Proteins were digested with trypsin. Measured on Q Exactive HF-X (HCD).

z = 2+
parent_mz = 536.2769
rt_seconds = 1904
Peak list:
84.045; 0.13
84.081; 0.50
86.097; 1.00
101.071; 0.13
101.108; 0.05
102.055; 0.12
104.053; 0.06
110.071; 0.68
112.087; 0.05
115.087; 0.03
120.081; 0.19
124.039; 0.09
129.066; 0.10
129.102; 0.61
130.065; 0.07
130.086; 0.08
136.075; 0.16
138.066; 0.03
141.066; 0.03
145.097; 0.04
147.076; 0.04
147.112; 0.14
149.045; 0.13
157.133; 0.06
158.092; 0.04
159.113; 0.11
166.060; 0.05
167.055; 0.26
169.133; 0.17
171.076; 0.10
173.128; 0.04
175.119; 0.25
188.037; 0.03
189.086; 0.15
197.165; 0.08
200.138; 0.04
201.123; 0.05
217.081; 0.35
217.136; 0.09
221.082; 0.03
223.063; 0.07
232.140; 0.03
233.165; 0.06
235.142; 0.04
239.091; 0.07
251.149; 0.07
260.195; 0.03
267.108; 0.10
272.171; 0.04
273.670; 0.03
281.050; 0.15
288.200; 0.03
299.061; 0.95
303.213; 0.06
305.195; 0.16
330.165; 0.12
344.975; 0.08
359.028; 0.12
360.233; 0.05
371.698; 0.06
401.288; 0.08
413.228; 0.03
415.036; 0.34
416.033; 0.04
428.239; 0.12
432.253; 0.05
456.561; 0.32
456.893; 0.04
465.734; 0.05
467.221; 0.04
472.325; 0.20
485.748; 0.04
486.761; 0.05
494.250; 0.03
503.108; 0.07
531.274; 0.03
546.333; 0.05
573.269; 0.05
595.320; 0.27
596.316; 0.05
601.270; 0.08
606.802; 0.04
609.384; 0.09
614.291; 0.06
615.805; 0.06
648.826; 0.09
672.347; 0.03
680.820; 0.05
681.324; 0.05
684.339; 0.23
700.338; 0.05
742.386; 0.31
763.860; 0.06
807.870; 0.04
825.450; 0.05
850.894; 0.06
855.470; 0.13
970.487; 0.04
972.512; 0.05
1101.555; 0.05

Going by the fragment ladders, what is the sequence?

Given a precursor m/z of 536.2769 and a charge of 2+, the neutral mass equals 1070.539 Da.

y ladder (C-terminus first), start = water + proton (19.018):
y1 147.112: +128.094 = K
y2 303.213: +156.101 = R
y3 432.253: +129.040 = E
y4 595.320: +163.067 = Y
y5 742.386: +147.066 = F
y6 855.470: +113.084 = L/I
From the end of the y ladder to the whole peptide (MH+): 216.08 = tentatively C + L/I, or D + T, or E + S, order unknown

b ions in order from the N-terminus, measured from a proton (1.007):
b2 217.081: +216.074 = tentatively C + L/I, or D + T, or E + S, order unknown
b3 330.165: +113.084 = L/I

Putting the steps together: <216.074>LFYERK. This is not a full sequence. L = Leu or Ile.

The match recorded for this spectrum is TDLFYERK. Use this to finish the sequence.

Gap 216.074 -> TD (216.075)
Peptide mass: 1070.540 Da (calculated).

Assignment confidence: 99%
Identified fragments: L/I immonium = 86.097 | y1-H2O+ = 129.102 | K-NH3 immonium = 84.081 | b2+ = 217.081 | y5+ = 742.386 | y4+ = 595.320 | F immonium = 120.081 | Y immonium = 136.075 | a2+ = 189.086 | y1+ = 147.112 | y6+ = 855.470 | E-H2O immonium = 84.045 | b3+ = 330.165 | y6++ = 428.239 | E immonium = 102.055 | y1-NH3+ = 130.086 | y5++ = 371.698 | y2+ = 303.213 | y3+ = 432.253 | K immonium = 101.108 | R-NH3 immonium = 112.087 | y7++ = 485.748
Probable second peptide in the scan: KIHEEFSEHALLR, charge 3, m/z 536.95; its peaks: y1+ = 175.119 | y2+ = 288.200 | y3+ = 401.288 | y4+ = 472.325 | y5+ = 609.384 | y7+ = 825.450